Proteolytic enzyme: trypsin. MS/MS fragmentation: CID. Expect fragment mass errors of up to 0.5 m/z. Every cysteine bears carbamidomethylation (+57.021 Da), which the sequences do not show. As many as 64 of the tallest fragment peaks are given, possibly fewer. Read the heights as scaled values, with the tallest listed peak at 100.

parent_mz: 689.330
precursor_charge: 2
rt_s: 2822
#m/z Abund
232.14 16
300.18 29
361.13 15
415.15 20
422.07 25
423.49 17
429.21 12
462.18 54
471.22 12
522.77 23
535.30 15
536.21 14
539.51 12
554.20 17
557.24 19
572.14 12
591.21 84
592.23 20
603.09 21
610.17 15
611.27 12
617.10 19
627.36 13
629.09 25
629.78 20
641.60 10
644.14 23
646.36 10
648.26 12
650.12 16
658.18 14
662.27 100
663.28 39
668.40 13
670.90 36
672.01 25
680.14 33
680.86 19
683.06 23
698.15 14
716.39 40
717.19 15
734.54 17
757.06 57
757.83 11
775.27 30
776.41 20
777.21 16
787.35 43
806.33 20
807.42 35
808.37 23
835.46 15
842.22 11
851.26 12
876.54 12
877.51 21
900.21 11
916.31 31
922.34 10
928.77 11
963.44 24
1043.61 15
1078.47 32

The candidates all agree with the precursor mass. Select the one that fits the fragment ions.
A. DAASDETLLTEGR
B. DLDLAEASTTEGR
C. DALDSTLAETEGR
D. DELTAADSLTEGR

Pick C, DALDSTLAETEGR.

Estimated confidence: confident
What each peak is: y2 = 232.14, y3 = 361.13, y4 = 462.18, y5 = 591.21, y6 = 662.27, y7 = 775.27, y8 = 876.54, y9 = 963.44, y10 = 1078.47, b3 = 300.18, b4 = 415.15, b7 = 716.39, b8 = 787.35, b9 = 916.31, prec-H2O^2+ = 680.14, y5 M+1 = 592.23, y6 M+1 = 663.28